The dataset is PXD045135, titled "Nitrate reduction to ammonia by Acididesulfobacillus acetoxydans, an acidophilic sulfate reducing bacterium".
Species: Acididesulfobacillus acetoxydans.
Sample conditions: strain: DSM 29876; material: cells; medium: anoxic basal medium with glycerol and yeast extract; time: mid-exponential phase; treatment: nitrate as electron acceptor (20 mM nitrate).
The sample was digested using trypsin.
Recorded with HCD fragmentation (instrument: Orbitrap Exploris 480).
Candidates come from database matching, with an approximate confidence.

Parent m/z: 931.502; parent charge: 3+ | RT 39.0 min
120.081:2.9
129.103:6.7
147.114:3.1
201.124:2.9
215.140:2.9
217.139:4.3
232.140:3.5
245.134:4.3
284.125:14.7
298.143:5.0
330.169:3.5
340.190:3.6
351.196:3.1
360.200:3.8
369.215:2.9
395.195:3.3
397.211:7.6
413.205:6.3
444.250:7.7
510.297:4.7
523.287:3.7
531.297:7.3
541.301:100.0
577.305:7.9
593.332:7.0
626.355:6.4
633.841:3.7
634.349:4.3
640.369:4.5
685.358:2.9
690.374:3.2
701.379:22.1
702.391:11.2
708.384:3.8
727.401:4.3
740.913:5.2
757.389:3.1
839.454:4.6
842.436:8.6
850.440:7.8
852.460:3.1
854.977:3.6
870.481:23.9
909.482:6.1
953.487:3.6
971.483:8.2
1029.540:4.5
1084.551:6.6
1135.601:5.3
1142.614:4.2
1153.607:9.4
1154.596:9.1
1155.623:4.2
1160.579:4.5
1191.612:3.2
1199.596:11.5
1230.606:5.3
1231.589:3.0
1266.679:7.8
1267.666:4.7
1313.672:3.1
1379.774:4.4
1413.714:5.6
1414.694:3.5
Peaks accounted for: {"147.114": "y1 +K", "444.250": "y4 +PAE", "541.301": "y5 +P", "640.369": "y6 +V", "727.401": "y7 +S", "842.436": "y8 +D", "971.483": "y9 +E", "1084.551": "y10 +L", "1199.596": "y11 +D", "1413.714": "y13 +TL", "245.134": "b2 +MI", "531.297": "b5 +SKA", "757.389": "b7 +PE", "870.481": "b8 +I", "1153.607": "b11 +PAD", "577.305": "b11^2", "1266.679": "b12 +I", "633.841": "b12^2", "1379.774": "b13 +I", "690.374": "b13^2", "740.913": "b14^2 +T", "854.977": "b16^2 +LD", "129.103": "y1-H2O", "330.169": "y3-NH3", "523.287": "y5-H2O", "413.205": "y8-NH3^2", "953.487": "y18-NH3^2", "852.460": "b8-H2O", "1135.601": "b11-H2O", "217.139": "a2", "201.124": "internal-IS", "215.140": "internal-IT", "284.125": "internal-PAD", "298.143": "internal-APE", "340.190": "internal-PEI", "395.195": "internal-PPAE", "397.211": "internal-IPAD", "510.297": "internal-PADII", "634.349": "b12^2 13C"}
Best hit: MISKAPEIPADIITLDLEDSVPPAEK (prob. 99%)
Backbone bonds with an ion: 17 of 25; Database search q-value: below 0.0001; Source protein: Citrate lyase beta subunit-like (DEACI_2824, A0A8S0XZ75); Location: 17-42; Species: Acididesulfobacillus acetoxydans; Neutral mass: 2791.484 Da; Order taken from the database: M1-I2, S3-A5, P6-E7, P9-D11, P23-E25